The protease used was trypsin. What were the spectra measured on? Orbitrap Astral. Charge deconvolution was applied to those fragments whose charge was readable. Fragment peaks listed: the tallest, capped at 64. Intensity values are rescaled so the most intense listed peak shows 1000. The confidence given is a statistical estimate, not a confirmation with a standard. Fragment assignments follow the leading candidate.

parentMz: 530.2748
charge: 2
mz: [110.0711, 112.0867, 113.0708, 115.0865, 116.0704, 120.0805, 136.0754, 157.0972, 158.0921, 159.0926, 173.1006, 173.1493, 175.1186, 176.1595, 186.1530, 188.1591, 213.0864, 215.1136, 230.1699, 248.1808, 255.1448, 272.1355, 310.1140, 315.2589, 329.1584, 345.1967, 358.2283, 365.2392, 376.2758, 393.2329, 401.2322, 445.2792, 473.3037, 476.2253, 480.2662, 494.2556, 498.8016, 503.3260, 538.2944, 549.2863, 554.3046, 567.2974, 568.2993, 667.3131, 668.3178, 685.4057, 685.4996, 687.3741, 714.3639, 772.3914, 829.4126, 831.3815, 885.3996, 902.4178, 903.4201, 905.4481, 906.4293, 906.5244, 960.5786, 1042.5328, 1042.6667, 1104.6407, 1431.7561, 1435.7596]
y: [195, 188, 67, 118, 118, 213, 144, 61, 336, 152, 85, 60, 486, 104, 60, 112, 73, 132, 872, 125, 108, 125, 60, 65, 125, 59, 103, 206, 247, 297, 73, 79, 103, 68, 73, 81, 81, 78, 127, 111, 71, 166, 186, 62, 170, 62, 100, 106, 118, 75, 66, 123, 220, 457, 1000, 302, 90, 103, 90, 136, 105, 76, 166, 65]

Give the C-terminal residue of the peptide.
Arginine, R.

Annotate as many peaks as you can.
112.0867 R-NH3 immonium, 120.0805 F immonium, 136.0754 Y immonium, 158.0921 y1-NH3, 175.1186 y1, 215.1136 y2-NH3, 230.1699 intact tag, 272.1355 y3-NH3, 329.1584 y4-NH3, 365.2392 a1, 393.2329 b1, 476.2253 y5-NH3, 480.2662 b2, 549.2863 b3-H2O, 567.2974 b3, 667.3131 y7, 714.3639 b4

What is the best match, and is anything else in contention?
[TMT6plex]-YSSFGGGR [almost certain]

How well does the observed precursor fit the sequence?
theoretical_mz=530.2747; error=+0.2 ppm.

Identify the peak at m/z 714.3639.
The peak at m/z 714.3639 is b4: the first 4 residues (YSSF), charge 1+.

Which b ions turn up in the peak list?
b1, b2, b3 and b4.